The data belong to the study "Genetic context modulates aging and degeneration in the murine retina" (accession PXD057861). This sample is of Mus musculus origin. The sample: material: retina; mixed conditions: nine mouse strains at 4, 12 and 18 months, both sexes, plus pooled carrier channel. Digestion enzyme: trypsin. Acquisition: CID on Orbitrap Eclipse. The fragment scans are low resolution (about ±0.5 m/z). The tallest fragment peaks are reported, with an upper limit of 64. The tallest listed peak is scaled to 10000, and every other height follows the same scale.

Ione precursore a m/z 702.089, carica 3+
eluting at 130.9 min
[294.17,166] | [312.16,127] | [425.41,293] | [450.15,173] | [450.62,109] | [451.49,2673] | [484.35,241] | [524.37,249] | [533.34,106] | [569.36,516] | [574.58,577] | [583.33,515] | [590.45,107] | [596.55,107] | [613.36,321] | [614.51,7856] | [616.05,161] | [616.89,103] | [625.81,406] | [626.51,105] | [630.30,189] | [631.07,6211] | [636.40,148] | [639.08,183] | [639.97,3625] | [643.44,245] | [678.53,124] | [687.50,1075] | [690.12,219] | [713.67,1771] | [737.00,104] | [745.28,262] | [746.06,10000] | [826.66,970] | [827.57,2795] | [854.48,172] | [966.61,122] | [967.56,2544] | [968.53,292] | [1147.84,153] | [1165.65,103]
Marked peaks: y1+ +K(+304.21) at 451.49; y2+ +Y at 614.51; y3+ +V at 713.67; y4+ +L at 826.66; y7++ +PTL at 569.36; b6+ at 967.56; b6++ at 484.35; b8++ +PT at 583.33; b9++ +L at 639.97; b11++ +LV at 746.06; b8-H2O++ at 574.58; b9-H2O++ at 631.07; b10-H2O++ at 687.50; b6+ M+1 at 968.53
Leading candidate: (+304.21)-FSTDVLPTLLVYK(+304.21) (0.99)
Modifications: a TMTpro tag on the N-terminus and a TMTpro tag on K13
Molecular formula: C88[13C]14H164N16[15N]4O26
Theoretical neutral mass: 2103.2477 Da
Bonds covered: 6 of 12
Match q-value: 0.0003
Source protein: Phosducin (Pdc, Q9QW08)
Species: Mus musculus
Measured neutral mass: 2103.245 Da
Residues whose order the peaks leave open: F1-L6, P7-T8